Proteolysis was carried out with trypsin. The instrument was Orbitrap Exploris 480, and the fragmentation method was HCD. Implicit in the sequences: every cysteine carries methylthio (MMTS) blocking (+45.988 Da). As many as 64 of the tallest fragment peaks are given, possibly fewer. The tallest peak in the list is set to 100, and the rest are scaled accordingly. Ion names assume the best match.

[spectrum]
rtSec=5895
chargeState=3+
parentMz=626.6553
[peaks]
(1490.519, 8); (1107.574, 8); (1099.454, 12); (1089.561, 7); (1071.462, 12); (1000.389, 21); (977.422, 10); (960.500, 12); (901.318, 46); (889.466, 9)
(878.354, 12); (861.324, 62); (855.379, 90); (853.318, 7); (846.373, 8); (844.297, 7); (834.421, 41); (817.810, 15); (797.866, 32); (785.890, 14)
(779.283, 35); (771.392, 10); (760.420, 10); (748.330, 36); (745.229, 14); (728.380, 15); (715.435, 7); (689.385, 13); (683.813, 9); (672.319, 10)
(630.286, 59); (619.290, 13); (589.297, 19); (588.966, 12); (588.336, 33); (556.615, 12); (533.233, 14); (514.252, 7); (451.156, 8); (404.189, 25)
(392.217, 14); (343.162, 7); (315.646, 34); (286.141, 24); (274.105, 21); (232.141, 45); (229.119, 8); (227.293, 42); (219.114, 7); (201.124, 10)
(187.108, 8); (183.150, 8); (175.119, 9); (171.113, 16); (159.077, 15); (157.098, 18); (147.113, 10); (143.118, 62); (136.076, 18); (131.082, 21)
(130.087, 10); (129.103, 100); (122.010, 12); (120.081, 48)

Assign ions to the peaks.
147.113 [y1 +K] | 392.217 [y4 +STG] | 588.336 [y6 +PV] | 689.385 [y7 +T] | 760.420 [y8 +A] | 889.466 [y9 +E] | 960.500 [y10 +A] | 1107.574 [y11 +F] | 159.077 [b2 +SA] | 274.105 [b3 +D] | 672.319 [b7] | 771.392 [b8 +V] | 129.103 [y1-H2O] | 130.087 [y1-NH3] | 187.108 [y2-NH3] | 1089.561 [y11-H2O] | 131.082 [a2] | 120.081 [F immonium]

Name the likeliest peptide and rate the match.
SADLGDLVFAEATPVSTGK
Chance of being right: 0.99
Close rivals: none

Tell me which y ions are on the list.
y1, y4, y6, y7, y8, y9, y10 and y11.

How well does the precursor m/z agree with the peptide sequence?
The computed m/z is 626.6546; the error is therefore +1.2 ppm.

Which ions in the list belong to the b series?
b2, b3, b7 and b8.

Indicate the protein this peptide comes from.
1,4-dihydroxy-2-naphthoyl-CoA thioesterase 1 (DHNAT1, Q9SX65), residues 85 to 103; the same sequence is also encoded elsewhere (other genes: 1).